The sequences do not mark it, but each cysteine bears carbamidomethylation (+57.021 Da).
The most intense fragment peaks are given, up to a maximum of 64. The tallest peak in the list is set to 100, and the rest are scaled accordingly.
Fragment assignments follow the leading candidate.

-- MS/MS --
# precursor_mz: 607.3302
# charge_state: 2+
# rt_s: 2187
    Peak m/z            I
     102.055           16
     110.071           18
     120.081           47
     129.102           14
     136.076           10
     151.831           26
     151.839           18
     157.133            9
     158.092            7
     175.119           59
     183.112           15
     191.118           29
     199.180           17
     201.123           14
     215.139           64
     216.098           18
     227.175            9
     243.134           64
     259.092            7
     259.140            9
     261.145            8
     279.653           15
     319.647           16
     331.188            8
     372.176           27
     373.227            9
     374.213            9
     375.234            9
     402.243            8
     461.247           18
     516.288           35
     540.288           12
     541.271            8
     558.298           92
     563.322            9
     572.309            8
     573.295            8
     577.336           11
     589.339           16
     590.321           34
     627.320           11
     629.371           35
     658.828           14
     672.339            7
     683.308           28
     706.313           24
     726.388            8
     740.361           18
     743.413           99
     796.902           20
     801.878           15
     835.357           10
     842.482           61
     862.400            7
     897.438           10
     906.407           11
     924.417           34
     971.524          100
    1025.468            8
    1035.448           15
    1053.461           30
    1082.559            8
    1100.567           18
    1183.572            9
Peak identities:
m/z 102.055: E immonium
m/z 158.092: y1-NH3
m/z 175.119: y1
m/z 215.139: a2
m/z 243.134: b2
m/z 259.092: internal EE
m/z 372.176: b3
m/z 402.243: y3
m/z 516.288: y4
m/z 629.371: y5
m/z 726.388: y6-NH3
m/z 743.413: y6
m/z 842.482: y7
m/z 971.524: y8
m/z 1082.559: y9-H2O
m/z 1100.567: y9
ID: LEEVNLNNIR
Estimated probability: 0.99
Mods: none
Cleavages seen: 8 of 9
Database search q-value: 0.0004
From protein: Tropomodulin-1 (TMOD1, P28289)
Location: 197-206
Species: Homo sapiens
Observed mass: 1212.646 Da
Residues whose order the peaks leave open: N8-I9

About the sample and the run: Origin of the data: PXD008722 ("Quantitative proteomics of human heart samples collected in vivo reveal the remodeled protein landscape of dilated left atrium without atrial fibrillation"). Species sampled: Homo sapiens. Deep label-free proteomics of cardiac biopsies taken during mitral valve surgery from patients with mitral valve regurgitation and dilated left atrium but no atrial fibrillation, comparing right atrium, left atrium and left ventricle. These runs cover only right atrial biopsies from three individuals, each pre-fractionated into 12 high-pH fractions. Conditions of this sample: material: right atrium biopsy; clinical group: mitral valve regurgitation; fraction: 3. The sample was digested using trypsin. For these measurements the instrument was Q Exactive and fragmentation was done by HCD.